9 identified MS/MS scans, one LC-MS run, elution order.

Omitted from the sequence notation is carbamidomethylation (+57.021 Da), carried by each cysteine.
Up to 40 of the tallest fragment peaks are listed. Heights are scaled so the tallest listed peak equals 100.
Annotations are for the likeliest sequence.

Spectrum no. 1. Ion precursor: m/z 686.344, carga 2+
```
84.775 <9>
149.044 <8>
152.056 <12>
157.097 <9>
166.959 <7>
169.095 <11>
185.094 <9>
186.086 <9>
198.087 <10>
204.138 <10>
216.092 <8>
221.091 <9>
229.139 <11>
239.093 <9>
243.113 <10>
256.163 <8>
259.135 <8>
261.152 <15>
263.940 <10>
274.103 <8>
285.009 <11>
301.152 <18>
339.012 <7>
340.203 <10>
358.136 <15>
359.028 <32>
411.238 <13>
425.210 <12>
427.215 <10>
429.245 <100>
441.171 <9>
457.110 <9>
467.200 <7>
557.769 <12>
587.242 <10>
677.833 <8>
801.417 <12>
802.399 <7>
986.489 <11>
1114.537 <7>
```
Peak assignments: y(2) +GK at 204.138; y(3) +G at 261.152; y(5) +PA at 429.245; y(9) at 801.417; y(12) +GGA at 986.489; y(14) +GA at 1114.537; y(14)++ at 557.769; b(2) +VG at 157.097; b(6)-H2O at 425.210; precursor-NH3++ at 677.833; internal GAG at 186.086; internal GDT at 274.103
Top candidate: VGTGAGGAGDTVPAGGK
Match confidence: fairly high
Elemental formula: C56H94N18O22
Share of listed intensity explained: 42%

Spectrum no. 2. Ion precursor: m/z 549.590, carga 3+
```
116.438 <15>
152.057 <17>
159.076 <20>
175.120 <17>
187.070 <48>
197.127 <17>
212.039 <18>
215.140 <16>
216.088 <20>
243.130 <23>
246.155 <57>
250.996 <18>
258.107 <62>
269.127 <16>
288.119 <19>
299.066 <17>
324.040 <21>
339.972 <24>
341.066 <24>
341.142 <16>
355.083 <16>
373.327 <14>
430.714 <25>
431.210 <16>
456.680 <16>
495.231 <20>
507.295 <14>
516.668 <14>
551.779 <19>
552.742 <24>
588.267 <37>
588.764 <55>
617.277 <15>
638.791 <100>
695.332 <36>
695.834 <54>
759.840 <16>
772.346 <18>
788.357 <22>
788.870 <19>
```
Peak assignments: y(1) +R at 175.120; y(2) +A at 246.155; y(7)++ at 430.714; y(8)++ +E at 495.231; y(9)++ +D at 552.742; y(10)++ +A at 588.267; y(11)++ +T at 638.791; y(12)++ +L at 695.332; y(14)++ +GE at 788.357; b(3) +AGE at 258.107; y(6)-NH3 at 772.346; internal GE-CO at 159.076; internal GE at 187.070; internal LT-H2O at 197.127; internal LT at 215.140; internal TAD at 288.119; y(12)++ iso1 at 695.834
Top candidate: AGELTADEAREEEAR
Match confidence: high
Elemental formula: C65H107N21O29
Share of listed intensity explained: 57%

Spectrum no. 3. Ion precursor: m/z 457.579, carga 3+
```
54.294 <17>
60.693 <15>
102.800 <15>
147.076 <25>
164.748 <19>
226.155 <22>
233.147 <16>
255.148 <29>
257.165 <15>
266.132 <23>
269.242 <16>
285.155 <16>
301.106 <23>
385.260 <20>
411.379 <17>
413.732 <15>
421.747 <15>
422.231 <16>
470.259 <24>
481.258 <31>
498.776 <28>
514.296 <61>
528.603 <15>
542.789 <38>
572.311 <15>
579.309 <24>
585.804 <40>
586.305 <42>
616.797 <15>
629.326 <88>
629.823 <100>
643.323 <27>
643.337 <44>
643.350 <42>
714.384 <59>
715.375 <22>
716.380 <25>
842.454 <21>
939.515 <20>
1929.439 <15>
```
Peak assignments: y(3) +LPR at 385.260; y(4) +E at 514.296; y(5) +E at 643.337; y(6) +A at 714.384; y(7)++ +K at 421.747; y(8) +P at 939.515; y(8)++ at 470.259; y(9)++ +G at 498.776; y(11)++ +SS at 585.804; y(12)++ +S at 629.326; y(2)-NH3 at 255.148; y(11)++ iso1 at 586.305; y(12)++ iso1 at 629.823
Top candidate: LSSSGPKAEELPR
Match confidence: high
Elemental formula: C58H99N17O21
Share of listed intensity explained: 50%

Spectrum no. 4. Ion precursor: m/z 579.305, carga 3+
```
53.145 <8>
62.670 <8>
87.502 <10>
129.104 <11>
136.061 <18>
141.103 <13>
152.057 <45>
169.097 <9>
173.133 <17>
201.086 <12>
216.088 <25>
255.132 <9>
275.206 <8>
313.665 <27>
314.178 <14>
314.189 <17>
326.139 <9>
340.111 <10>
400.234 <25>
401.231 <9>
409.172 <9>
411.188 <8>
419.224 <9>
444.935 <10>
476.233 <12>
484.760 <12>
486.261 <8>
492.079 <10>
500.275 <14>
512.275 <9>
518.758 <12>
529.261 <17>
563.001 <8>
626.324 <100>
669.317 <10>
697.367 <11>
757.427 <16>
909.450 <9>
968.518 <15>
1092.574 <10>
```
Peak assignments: y(4) at 400.234; y(6) +PE at 626.324; y(6)++ at 313.665; y(7) +A at 697.367; y(12)++ at 518.758; b(5) at 500.275; b(8) +VTG at 757.427; b(11) +PGG at 968.518; b(11)++ at 484.760; b(9)-NH3++ at 419.224; b(13)-H2O at 1092.574; internal AP-CO at 141.103; internal AP at 169.097
Top candidate: SKAVNVTGPGGAAPEGAPR
Match confidence: fairly high
Elemental formula: C73H122N24O25
Share of listed intensity explained: 44%

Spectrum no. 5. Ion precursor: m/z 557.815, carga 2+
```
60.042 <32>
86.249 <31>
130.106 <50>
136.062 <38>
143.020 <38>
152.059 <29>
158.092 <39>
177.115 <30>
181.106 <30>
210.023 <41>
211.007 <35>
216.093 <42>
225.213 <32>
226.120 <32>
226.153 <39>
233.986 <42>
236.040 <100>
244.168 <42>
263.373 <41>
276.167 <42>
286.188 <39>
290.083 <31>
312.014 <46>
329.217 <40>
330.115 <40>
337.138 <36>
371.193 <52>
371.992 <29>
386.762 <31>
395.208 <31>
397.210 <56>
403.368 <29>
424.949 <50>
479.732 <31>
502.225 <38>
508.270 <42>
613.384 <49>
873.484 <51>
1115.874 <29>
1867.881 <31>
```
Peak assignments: y(2) +PK at 244.168; y(7) at 873.484; b(3) +LQE at 371.193; b(4) +M at 502.225; y(2)-H2O at 226.153
Top candidate: LQEMQLKPK
Match confidence: fairly high
Elemental formula: C49H87N13O14S
Share of listed intensity explained: 14%

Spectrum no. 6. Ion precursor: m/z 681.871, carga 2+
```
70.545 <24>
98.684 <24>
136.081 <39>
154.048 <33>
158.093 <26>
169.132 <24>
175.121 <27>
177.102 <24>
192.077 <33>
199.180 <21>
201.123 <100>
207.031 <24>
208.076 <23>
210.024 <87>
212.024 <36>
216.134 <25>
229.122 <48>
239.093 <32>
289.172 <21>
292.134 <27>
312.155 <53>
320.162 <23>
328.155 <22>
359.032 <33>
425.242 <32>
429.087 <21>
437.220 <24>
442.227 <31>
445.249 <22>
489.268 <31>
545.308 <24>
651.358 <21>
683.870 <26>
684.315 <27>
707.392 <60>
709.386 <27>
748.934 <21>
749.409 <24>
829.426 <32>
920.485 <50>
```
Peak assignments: y(1) +R at 175.121; y(6) at 707.392; y(8) +NV at 920.485; b(2) +DL at 229.122; y(1)-NH3 at 158.093; b(3)-H2O at 312.155; b(4)-H2O at 425.242; a(2) at 201.123; internal VGY at 320.162
Top candidate: DLTLNVGYSKPR
Match confidence: fairly high
Elemental formula: C60H99N17O19
Share of listed intensity explained: 32%

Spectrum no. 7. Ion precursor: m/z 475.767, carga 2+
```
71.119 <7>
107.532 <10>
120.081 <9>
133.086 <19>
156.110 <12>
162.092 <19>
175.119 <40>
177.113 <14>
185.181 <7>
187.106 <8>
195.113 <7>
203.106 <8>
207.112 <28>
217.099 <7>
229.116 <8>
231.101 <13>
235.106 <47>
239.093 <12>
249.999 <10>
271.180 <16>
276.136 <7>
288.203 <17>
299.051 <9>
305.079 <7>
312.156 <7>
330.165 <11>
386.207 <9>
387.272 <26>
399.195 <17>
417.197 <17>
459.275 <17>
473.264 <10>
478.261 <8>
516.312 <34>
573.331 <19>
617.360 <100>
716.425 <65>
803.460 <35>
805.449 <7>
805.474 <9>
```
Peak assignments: y(1) +R at 175.119; y(2) +L at 288.203; y(3) +V at 387.272; y(4) +E at 516.312; y(5) +T at 617.360; y(6) +V at 716.425; y(7) +S at 803.460; b(2) +FS at 235.106; y(2)-NH3 at 271.180; b(2)-H2O at 217.099; a(2) at 207.112; internal SV at 187.106; internal EV at 229.116; internal VTE-H2O at 312.156; internal VTE at 330.165; internal SVTE at 417.197; Imm-F at 120.081
Top candidate: FSVTEVLR
Match confidence: high
Elemental formula: C43H71N11O13
Share of listed intensity explained: 65%

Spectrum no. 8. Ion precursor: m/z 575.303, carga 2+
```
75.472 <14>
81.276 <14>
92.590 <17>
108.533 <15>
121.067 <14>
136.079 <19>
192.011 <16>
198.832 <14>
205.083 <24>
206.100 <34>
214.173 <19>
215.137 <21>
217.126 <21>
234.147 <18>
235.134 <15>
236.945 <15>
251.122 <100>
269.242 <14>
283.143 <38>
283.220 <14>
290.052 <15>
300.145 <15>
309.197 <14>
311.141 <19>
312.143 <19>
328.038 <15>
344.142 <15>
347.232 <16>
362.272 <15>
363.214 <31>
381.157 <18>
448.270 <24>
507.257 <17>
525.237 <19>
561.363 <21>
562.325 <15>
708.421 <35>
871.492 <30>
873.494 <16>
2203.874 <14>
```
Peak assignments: y(2) +SK at 234.147; y(3) +L at 347.232; y(4) +T at 448.270; y(5) +L at 561.363; y(6) +F at 708.421; y(7) +Y at 871.492; a(2) at 251.122
Top candidate: MFYFLTLSK
Match confidence: high
Elemental formula: C57H84N10O13S
Share of listed intensity explained: 29%

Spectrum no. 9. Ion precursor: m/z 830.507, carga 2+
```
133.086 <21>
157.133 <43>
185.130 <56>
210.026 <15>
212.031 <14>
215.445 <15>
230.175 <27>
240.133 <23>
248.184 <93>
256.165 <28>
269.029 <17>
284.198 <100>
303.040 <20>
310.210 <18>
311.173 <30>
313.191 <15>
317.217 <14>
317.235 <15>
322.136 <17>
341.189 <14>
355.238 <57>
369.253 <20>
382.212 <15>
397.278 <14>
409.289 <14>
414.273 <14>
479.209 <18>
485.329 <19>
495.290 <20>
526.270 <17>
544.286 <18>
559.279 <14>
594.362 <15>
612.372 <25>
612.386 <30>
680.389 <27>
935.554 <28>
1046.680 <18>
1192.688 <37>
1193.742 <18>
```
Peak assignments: y(3) +GLK at 317.217; y(6) +VTY at 680.389; y(9) +AAI at 935.554; y(12) +SGI at 1192.688; b(2) +AL at 185.130; b(3) +V at 284.198; b(4) +A at 355.238; b(7) +LSG at 612.372; b(7)-H2O at 594.362; a(2) at 157.133; internal IAA at 256.165; internal LVAL at 397.278
Top candidate: ALVALSGIAAIVTYGLK
Match confidence: high
Elemental formula: C78H134N18O21
Share of listed intensity explained: 43%

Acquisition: Source organism: Chlamydomonas reinhardtii. Nuclei isolated and nuclear proteins extracted (CelLytic PN kit); DTT reduction, iodoacetamide alkylation, trypsin digestion, C18 STAGE-tip desalting; nanoLC (Acquity, BEH130 C18, 85 min gradient) with CaptiveSpray on a Q-TOF maXis 3G, LC-MS/MS. Recorded for this sample: strain: CC-503 cw92 mt+; material: cells; extract: nuclear proteins; medium: TAP medium; time: 24 h. The peptides come from proteins digested with trypsin. Spectra were acquired on maXis.